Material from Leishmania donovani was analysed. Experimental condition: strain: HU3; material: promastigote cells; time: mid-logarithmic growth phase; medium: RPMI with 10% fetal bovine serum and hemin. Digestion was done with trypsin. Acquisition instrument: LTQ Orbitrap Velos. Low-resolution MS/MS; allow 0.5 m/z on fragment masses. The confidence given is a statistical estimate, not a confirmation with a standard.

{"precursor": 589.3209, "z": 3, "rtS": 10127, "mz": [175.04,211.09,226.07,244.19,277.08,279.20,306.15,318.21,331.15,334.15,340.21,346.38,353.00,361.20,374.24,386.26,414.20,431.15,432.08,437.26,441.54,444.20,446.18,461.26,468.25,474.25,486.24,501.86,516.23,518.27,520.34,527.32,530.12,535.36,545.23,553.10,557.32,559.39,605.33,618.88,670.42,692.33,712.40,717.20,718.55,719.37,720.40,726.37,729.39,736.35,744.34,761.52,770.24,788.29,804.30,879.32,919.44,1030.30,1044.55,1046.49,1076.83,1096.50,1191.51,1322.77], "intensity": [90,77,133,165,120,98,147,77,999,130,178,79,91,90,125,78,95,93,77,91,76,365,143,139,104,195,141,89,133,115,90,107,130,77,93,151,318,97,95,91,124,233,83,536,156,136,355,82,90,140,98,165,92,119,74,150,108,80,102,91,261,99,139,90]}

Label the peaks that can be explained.
244.19 -> y2+ +PK; 444.20 -> y4+ +LS; 557.32 -> y5+ +L; 279.20 -> y5++; 670.42 -> y6+ +L; 386.26 -> y7++ +T; 692.33 -> b6+; 1096.50 -> b10+; 605.33 -> b11++ +L; 1322.77 -> b12+ +L; 414.20 -> b4-H2O+; 1191.51 -> b11-H2O+; 331.15 -> y3+ or b3+; 718.55 -> y13++ or b13++

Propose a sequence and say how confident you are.
C[Carbamidomethyl]AVTFLSESTLLLSPK
Conf.: high

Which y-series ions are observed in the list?
y2, y4, y5, y6 and y7.

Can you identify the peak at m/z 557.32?
The signal at m/z 557.32 corresponds to y5+, namely the last 5 residues (LLSPK), charge 1+.